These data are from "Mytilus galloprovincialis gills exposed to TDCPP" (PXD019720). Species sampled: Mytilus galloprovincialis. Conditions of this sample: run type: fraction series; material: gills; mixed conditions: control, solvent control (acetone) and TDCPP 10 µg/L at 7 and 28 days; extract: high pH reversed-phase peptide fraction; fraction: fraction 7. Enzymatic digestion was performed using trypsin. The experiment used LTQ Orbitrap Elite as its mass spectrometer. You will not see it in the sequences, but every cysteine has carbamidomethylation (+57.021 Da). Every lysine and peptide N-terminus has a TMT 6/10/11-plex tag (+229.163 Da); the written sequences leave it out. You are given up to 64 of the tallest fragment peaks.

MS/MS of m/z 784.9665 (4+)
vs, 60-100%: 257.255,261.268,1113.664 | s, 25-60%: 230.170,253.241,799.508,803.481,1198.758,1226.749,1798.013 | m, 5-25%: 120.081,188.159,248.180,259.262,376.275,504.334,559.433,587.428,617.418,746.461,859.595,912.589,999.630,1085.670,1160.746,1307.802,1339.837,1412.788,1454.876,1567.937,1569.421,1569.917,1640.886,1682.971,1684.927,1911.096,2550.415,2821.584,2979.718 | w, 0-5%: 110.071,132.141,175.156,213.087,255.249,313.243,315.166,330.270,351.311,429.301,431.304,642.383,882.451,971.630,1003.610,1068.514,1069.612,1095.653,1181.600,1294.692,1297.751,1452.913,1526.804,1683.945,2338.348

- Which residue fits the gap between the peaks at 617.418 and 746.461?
  Difference 129.043, in line with glutamate (E) (residue mass 129.043).

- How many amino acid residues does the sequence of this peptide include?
  The peptide has 19 residues.

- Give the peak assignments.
  b6 (1113.66), tag ion (230.17), b3 (799.51), b7 (1226.75), y11 (1798.01), a7 (1198.76), y5 (803.48), b1 (587.43), b8 (1339.84), y8 (1454.88), a6 (1085.67), y10 (1684.93), y12 (1911.10), y2 (504.33), b5 (999.63), y1 (376.28), a1 (559.43), imm. F (120.08), y3 (617.42), b11 (1682.97), y6 (1160.75), y7 (1307.80), b4 (912.59), y18 (2550.42), b10 (1567.94), y4 (746.46), y14²⁺ (1069.61), b9 (1452.91), internal LSN (315.17), internal PD (213.09), y16 (2338.35), a5 (971.63), b6-H2O (1095.65)

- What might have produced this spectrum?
  KPDLSNLLLDDFFKGEIQK
Probability: 0.99